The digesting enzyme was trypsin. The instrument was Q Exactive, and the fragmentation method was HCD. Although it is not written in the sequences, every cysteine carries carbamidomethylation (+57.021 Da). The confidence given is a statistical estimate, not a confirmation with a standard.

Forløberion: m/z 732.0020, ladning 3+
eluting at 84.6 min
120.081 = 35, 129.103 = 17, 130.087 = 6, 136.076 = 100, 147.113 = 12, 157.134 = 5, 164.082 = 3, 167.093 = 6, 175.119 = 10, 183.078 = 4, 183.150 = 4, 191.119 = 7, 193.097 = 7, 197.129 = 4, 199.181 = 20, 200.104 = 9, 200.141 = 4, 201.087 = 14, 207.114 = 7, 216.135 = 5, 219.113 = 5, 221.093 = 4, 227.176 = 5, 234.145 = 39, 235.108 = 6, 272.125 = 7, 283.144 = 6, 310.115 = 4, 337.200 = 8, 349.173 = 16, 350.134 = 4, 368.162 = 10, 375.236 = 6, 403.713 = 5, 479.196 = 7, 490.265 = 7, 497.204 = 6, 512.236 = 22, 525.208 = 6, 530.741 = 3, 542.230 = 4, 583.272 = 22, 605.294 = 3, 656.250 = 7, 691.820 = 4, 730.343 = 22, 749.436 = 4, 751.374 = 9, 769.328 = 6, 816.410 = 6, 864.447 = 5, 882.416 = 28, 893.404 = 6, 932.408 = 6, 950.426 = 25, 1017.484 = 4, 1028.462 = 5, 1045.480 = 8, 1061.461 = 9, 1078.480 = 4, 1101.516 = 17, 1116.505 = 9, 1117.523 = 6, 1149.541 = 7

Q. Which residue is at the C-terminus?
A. Lysine (K).

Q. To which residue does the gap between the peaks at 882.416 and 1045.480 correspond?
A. Peak-to-peak difference 163.064; matches tyrosine (Y), residue mass 163.063.

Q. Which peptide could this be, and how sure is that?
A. IIGDHTNMYAQGYFAYDSK (confidence 99%)

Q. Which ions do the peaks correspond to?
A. 120.081 = immonium F | 129.103 = y(1)-H2O | 130.087 = y(1)-NH3 | 136.076 = immonium Y | 147.113 = y(1) | 191.119 = internal-FA-CO | 193.097 = internal-GY-CO | 199.181 = a(2) | 200.104 = internal-AQ | 207.114 = internal-YA-CO | 216.135 = y(2)-H2O | 219.113 = internal-FA | 221.093 = internal-GY | 227.176 = b(2) | 234.145 = y(2) | 235.108 = internal-YA | 310.115 = internal-GDH | 349.173 = y(3) | 350.134 = internal-AYD | 368.162 = internal-GYF | 497.204 = internal-FAYD | 512.236 = y(4) | 530.741 = y(9)-H2O^2 | 583.272 = y(5) | 730.343 = y(6) | 751.374 = b(7) | 882.416 = b(8) | 893.404 = y(7) | 950.426 = y(8) | 1017.484 = a(9) | 1028.462 = b(9)-NH3 | 1045.480 = b(9) | 1061.461 = y(9)-NH3 | 1078.480 = y(9)

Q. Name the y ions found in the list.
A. y1, y2, y3, y4, y5, y6, y7, y8 and y9.

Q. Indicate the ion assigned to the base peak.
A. m/z 136.076 corresponds to immonium Y, i.e. the immonium ion of tyrosine.

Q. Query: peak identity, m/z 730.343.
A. Ion y(6) is the peak at m/z 730.343: the last 6 residues (FAYDSK), charge 1+.

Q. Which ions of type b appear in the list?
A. b2, b7, b8 and b9.